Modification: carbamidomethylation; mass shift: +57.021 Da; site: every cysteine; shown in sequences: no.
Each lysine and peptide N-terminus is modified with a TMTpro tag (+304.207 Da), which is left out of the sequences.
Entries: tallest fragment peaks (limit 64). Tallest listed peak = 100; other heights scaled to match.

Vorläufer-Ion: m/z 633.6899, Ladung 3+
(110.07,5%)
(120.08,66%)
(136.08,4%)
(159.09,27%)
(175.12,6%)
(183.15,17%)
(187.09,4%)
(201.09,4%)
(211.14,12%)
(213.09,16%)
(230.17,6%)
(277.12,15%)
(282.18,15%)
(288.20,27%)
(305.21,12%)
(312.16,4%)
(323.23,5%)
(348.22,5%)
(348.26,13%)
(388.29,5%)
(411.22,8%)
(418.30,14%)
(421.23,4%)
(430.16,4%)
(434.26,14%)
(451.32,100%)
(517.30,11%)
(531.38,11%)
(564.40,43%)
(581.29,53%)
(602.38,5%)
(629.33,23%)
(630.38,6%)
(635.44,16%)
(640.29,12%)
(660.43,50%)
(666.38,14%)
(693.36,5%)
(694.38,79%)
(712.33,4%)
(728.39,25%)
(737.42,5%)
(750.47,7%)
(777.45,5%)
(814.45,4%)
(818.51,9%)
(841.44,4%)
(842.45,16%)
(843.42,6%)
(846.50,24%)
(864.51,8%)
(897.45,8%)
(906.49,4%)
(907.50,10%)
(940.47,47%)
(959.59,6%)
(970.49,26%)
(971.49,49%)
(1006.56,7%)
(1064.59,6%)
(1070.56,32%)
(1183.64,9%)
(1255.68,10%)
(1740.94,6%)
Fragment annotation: 175.12 y1, 288.20 y2, 629.33 y5, 728.39 y6, 843.42 y7, 940.47 y8, 418.30 b1, 531.38 b2, 660.43 b3, 846.50 b4, 959.59 b5, 818.51 a4, 312.16 internal PDV, 159.09 Imm-W, 305.21 whole tag
Leading candidate: LLEWLPDVPEDIR, confident
Calculated mass: 1898.0474 Da
Precursor error: +0.2 ppm
Matched intensity: 27%
Backbone bonds with an ion: 10 of 12
Neutral mass: 1898.048 Da
Probably mixed in: EM[+15.9949]IFEVLAPLAENDAIK (4+, m/z 632.60): 451.32 y1, 564.40 y2, 581.29 b2, 635.44 y3, 694.38 b3, 750.47 y4, 841.44 b4, 864.51 y5, 970.49 b5, 1064.59 y7

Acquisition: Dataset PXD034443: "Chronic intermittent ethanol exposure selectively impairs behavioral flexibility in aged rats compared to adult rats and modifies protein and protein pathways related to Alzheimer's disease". Species of origin: Rattus norvegicus. Experimental condition: material: hippocampus; time: aged (70 weeks old at start); tmt mix: ethanol gavage and water gavage rats; fraction: 3. Digestion protease: trypsin. Analysis was carried out on Q Exactive HF.